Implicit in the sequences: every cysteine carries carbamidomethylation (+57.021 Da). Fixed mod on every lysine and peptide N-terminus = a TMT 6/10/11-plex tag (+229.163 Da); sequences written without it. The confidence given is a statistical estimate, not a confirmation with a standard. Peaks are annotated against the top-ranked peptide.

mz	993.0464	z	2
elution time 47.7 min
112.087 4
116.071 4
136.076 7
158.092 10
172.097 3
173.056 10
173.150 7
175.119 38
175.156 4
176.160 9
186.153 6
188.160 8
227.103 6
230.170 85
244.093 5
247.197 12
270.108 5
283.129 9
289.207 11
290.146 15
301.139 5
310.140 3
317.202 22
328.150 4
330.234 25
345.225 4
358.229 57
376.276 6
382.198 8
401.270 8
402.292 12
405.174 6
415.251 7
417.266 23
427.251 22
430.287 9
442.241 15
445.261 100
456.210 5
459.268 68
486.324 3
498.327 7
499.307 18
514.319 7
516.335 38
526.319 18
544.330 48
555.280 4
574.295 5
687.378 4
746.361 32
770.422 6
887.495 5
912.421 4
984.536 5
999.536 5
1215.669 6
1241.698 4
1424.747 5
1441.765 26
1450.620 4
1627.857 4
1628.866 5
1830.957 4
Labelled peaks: y1 at 175.119 | y3 at 345.225 | y4 at 459.268 | y5 at 574.295 | y6 at 687.378 | y8 at 887.495 | y11 at 1215.669 | y13 at 1441.765 | y15 at 1627.857 | b1 at 358.229 | b2 at 445.261 | b3 at 544.330 | b5 at 770.422 | b7 at 999.536 | y1-NH3 at 158.092 | y4-NH3 at 442.241 | y13-NH3 at 1424.747 | b2-H2O at 427.251 | b3-H2O at 526.319 | a1 at 330.234 | a2 at 417.266 | a3 at 516.335 | p-NH3^2 at 984.536 | int(PE) at 227.103 | int(PET-H2O) at 310.140 | int(PET) at 328.150 | int(PETQ) at 456.210 | int(PETQV) at 555.280 | R-NH3 immonium at 112.087 | intact tag at 230.170 | y15+i at 1628.866
Peptide call: QSVPETQVSILDNGLR [99%]
Mods: only the fixed ones | Molecular formula: C82[13C]4H146N23[15N]O29 | Theoretical neutral mass: 1984.0792 Da | Mass error: -0.5 ppm | Intensity explained: 70% | Cleavages seen: 11 of 15 | Source protein: Cytochrome b-c1 complex subunit 1, mitochondrial (Uqcrc1, Q9CZ13) | Protein positions: 43-58 | Neutral mass: 1984.078 Da | Peptide ends: one end was not made by the enzyme

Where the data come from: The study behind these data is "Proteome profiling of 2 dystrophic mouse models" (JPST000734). In terms of species, the sample is from Mus musculus. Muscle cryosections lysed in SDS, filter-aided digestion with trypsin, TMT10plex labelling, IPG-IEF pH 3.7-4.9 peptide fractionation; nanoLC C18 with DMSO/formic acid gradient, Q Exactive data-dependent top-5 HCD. Sample details: strain: C57BL/6 background; material: tibialis anterior muscle; health: mixed: healthy and Duchenne muscular dystrophy models; time: 80 weeks of age; multiplexed genotypes: wild type, mdx, mdx52 (3 mice each); fraction: IEF fraction 34. Digestion: trypsin. The instrument was Q Exactive, and the fragmentation method was HCD.